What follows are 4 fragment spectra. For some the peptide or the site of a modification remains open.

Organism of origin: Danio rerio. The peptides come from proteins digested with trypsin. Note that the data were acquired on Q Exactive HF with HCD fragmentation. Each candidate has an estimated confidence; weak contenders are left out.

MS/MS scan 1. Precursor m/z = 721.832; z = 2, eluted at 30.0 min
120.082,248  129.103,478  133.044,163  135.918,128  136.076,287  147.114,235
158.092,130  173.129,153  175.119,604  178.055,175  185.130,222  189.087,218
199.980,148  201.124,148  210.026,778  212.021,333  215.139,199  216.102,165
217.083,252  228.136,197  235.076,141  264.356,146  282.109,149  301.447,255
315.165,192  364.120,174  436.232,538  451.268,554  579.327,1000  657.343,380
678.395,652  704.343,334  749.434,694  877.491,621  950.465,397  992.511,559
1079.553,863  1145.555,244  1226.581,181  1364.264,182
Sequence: SEM[+15.9949]SDQAVQYLR - 99%
Theoretical neutral mass: 1441.6507 Da | Backbone bonds with an ion: 9 of 11 | Protein: Trehalase (treh, A0A8M1PUG5)
Matched peaks: 136.076 immonium Y; 158.092 y(1)-NH3; 175.119 y(1); 189.087 a(2); 217.083 b(2); 228.136 int. VQ; 235.076 int. M[+15.9949]S; 364.120 b(3); 451.268 y(3); 579.327 y(4); 678.395 y(5); 749.434 y(6); 877.491 y(7); 992.511 y(8); 1079.553 y(9); 1226.581 y(10)

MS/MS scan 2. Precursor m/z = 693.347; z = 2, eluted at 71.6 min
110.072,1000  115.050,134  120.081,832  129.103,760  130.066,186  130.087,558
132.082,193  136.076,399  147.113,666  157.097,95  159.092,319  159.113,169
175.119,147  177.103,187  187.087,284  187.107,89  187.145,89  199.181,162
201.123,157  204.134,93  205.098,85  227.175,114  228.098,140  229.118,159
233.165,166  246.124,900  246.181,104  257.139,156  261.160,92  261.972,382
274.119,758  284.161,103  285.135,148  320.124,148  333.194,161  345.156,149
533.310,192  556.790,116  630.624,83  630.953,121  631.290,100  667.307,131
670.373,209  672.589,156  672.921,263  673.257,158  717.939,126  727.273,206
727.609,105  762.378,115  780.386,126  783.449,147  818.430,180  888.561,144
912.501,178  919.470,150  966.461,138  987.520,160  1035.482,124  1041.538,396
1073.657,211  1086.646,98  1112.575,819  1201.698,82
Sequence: SWAEELHSLWK - 99%
Theoretical neutral mass: 1384.6776 Da | Backbone bonds with an ion: 8 of 10 | Protein: Trehalase (treh, A0A8M1PUG5)
Matched peaks: 110.072 immonium H; 129.103 y(1)-H2O; 130.087 y(1)-NH3; 147.113 y(1); 159.092 immonium W; 201.123 int. SL; 246.124 a(2); 274.119 b(2); 333.194 y(2); 345.156 b(3); 533.310 y(4); 556.790 y(9) 2+; 670.373 y(5); 783.449 y(6); 912.501 y(7); 1035.482 b(9)-H2O; 1041.538 y(8); 1112.575 y(9)

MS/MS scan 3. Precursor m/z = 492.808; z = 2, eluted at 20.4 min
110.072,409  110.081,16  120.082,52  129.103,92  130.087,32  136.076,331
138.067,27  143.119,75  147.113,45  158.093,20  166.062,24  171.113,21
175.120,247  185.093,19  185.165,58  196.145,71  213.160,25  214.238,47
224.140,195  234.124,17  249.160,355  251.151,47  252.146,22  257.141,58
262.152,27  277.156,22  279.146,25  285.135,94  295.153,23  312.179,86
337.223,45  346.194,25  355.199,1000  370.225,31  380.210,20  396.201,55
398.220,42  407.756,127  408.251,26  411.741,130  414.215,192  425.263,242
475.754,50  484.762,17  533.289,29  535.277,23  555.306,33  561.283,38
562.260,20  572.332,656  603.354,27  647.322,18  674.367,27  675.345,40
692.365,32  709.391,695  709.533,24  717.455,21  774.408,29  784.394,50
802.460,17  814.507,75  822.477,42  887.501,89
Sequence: AVPSLELKK - 80%
Matched peaks: 129.103 y(1)-H2O; 130.087 y(1)-NH3; 143.119 a(2); 147.113 y(1); 171.113 b(2); 355.199 b(4); 407.756 y(7) 2+; 717.455 y(6); 814.507 y(7)
Likely interfering peptide: YIHFLHR, 2+, precursor 493.27. Ions: 175.120 y(1); 277.156 b(2); 312.179 y(2); 414.215 b(3); 425.263 y(3); 561.283 b(4); 572.332 y(4); 674.367 b(5); 709.391 y(5); 822.477 y(6)

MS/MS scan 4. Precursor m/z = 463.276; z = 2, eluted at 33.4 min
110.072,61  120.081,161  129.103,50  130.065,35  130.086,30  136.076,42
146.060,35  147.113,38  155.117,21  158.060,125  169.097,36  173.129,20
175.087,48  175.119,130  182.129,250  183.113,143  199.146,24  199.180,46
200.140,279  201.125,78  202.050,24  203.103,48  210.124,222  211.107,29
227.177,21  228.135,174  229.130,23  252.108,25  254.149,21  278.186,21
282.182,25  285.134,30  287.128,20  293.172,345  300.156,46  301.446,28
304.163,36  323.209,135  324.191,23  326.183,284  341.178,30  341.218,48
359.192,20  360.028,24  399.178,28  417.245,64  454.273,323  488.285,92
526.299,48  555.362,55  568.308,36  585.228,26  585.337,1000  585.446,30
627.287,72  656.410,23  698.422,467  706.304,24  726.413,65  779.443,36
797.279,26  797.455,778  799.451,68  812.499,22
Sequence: QVLPALER - 99%
Theoretical neutral mass: 924.5393 Da | Backbone bonds with an ion: 6 of 7 | Protein: Trehalase (treh, A0A8M1PUG5)
Matched peaks: 169.097 int. PA; 175.119 y(1); 200.140 a(2); 210.124 b(2)-H2O; 211.107 b(2)-NH3; 228.135 b(2); 282.182 int. LPA; 293.172 y(5) 2+; 304.163 y(2); 323.209 b(3)-H2O; 324.191 b(3)-NH3; 341.218 b(3); 417.245 y(3); 454.273 parent-H2O 2+; 488.285 y(4); 568.308 y(5)-NH3; 585.337 y(5); 698.422 y(6)